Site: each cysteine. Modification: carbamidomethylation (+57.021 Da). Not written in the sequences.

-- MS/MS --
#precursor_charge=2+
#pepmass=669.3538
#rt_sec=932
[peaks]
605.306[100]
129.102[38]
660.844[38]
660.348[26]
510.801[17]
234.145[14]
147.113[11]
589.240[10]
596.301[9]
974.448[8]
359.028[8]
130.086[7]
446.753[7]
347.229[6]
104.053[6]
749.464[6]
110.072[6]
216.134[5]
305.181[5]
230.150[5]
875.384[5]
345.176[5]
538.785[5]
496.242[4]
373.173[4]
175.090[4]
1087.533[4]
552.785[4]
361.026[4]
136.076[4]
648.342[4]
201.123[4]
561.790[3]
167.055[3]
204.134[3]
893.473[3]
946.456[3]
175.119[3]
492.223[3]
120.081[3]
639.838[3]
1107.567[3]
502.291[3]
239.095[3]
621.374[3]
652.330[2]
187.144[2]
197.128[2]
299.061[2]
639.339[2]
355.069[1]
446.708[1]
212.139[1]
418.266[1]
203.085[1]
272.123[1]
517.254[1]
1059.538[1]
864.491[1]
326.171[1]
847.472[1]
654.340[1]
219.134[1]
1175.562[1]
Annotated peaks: y1 +K (147.113), y2 +S (234.145), y3 +L (347.229), y6 +RFV (749.464), y7 +D (864.491), y8++ +R (510.801), b2 +MA (203.085), b5 +DRD (589.240), b6++ +R (373.173), b7++ +F (446.708), b8++ +V (496.242), b9++ +L (552.785), b10++ +S (596.301), y1-H2O (129.102), y1-NH3 (130.086), y2-H2O (216.134), y7-NH3 (847.472), y8-NH3++ (502.291), b7-NH3 (875.384), b8-NH3 (974.448), b9-NH3 (1087.533), a2 (175.090), parent-H2O++ (660.348), parent-NH3++ (660.844), int(LS) (201.123), immonium M (104.053), immonium F (120.081)
Putative peptide: MADRDRFVLSK (prob. 0.99)
Calculated monoisotopic mass: 1336.6922 Da | Precursor mass error: +0.7 ppm | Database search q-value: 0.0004 | From protein: Transketolase 1 (tktA, C7GFA3) | Protein positions: 56-66 | Taxon: Roseburia intestinalis

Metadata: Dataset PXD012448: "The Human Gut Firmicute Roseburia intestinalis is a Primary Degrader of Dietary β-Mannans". Material from Roseburia intestinalis L1-82 was analysed. Recorded for this sample: strain: L1-82; genome: PRJNA30005; medium: YCFA with 0.5% glucose; time: mid-exponential phase. The enzyme used for digestion was trypsin. MS2 spectra: HCD, acquired on Q Exactive.